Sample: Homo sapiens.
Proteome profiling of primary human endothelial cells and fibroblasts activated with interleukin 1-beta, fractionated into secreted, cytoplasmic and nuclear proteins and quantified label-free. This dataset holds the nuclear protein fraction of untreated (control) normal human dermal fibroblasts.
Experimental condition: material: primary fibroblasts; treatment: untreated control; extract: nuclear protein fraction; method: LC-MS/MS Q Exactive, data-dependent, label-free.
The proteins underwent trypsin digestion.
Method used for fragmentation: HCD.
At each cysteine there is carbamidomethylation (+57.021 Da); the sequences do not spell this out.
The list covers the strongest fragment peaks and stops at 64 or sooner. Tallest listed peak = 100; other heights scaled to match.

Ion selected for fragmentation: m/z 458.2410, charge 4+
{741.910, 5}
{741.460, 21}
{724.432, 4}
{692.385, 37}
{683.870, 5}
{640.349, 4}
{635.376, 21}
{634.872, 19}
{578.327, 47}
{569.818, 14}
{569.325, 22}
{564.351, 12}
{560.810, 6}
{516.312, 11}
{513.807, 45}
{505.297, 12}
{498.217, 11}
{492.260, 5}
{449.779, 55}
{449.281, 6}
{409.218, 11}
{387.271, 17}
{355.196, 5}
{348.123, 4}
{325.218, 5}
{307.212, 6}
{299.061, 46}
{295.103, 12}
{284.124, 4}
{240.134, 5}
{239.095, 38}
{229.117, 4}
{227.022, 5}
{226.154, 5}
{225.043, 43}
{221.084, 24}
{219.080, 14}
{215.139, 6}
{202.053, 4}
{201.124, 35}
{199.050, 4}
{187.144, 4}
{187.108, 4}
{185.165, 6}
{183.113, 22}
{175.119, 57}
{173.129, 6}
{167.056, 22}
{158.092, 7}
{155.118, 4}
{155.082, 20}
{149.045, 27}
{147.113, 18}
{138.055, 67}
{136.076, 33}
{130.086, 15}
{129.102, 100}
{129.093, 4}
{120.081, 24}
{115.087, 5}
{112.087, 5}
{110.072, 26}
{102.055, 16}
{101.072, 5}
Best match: AM[Oxidation]EVDIEERPKELVR
Reliability: almost certain, 99%
Precursor error: -0.2 ppm
Share of listed intensity explained: 37%
Protein: Nucleolar protein 16 (NOP16, Q9Y3C1)
Neutral mass: 1828.935 Da
Matched peaks:
ion	m/z
immonium E	102.06
immonium R-NH3	112.09
b2-CH4SO	155.08
y1-NH3	158.09
y1	175.12
b2	219.08
b3-CH4SO	284.12
b3	348.12
int(PKE)	355.20
y3	387.27
y7++	449.28
b5-CH4SO	498.22
y8-NH3++	505.30
y8++	513.81
y4	516.31
y9-H2O++	569.33
y9-NH3++	569.82
y9++	578.33
y10++	634.87
y10++ M+1	635.38
y11-NH3++	683.87
y11++	692.39
y6-NH3	724.43
y6	741.46
y12++	741.91